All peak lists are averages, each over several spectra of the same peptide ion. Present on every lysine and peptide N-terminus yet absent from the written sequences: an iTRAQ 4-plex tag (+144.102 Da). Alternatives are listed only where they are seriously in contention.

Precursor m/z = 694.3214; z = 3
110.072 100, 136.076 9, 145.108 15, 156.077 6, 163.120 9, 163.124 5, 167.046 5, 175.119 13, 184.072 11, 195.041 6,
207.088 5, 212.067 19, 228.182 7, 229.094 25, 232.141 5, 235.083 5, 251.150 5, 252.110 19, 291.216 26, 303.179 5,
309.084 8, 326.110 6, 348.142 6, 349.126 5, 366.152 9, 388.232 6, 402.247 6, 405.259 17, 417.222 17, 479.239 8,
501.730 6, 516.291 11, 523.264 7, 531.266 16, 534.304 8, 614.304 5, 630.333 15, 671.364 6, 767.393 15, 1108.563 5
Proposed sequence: TYNHNNNMNYHENK (good)
Monoisotopic mass: 2079.9425 Da
Explained intensity: 55%
Bonds covered: 6 of 13
Identified fragments: 291.216 is y1, 405.259 is y2, 534.304 is y3, 671.364 is y4, 523.264 is b3, 501.730 is b7^2+, 388.232 is y2-17, 516.291 is y3-18, 229.094 is int. NN, 252.110 is int. NH, 366.152 is int. NHN, 110.072 is immonium H, 136.076 is immonium Y, 145.108 is cleaved tag

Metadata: In terms of species, the sample is from Plasmodium falciparum. Peptide fragmentation: HCD.